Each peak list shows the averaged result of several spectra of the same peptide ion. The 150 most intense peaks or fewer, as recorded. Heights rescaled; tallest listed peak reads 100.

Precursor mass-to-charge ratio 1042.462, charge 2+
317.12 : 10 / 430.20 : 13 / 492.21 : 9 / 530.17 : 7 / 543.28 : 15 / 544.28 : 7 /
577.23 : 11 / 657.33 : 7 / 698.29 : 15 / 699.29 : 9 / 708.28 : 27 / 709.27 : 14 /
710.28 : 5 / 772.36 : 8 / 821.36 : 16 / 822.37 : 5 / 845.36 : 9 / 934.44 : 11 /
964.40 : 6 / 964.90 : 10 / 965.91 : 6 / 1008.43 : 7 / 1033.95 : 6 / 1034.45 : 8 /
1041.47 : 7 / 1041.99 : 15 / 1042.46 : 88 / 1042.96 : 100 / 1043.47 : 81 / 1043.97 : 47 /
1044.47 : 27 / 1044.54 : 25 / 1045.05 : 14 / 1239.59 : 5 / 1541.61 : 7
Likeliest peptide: GVC[Carbamidomethyl]ILNDC[Carbamidomethyl]SMLIMDEADK
Assignment confidence: almost certain, 99%
Modifications: carbamidomethylation on C3 and carbamidomethylation on C8
Molecular formula: C84H142N22O31S4
Bond coverage: 10 of 17
Residues whose order the peaks leave open: G1-V2, C8-M10, D14-K18
Marked peaks: b3 (317.12); b4 (430.20); b5 (543.28); b5 M+1 (544.28); y5 (577.23); b6 (657.33); y6 (708.28); y6 M+1 (709.27); y6 M+2 (710.28); b7 (772.36); y7 (821.36); y7 M+1 (822.37); y8 (934.44); y16^2 (964.40); y16^2 M+1 (964.90); prec-NH3^2 (1033.95); prec-NH3^2 M+1 (1034.45); prec^2 (1042.46); prec^2 M+1 (1042.96); prec^2 M+2 (1043.47); prec^2 M+3 (1043.97); y13 (1541.61)

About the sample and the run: The sample comes from Zea mays. The technique used to fragment the peptides was CID.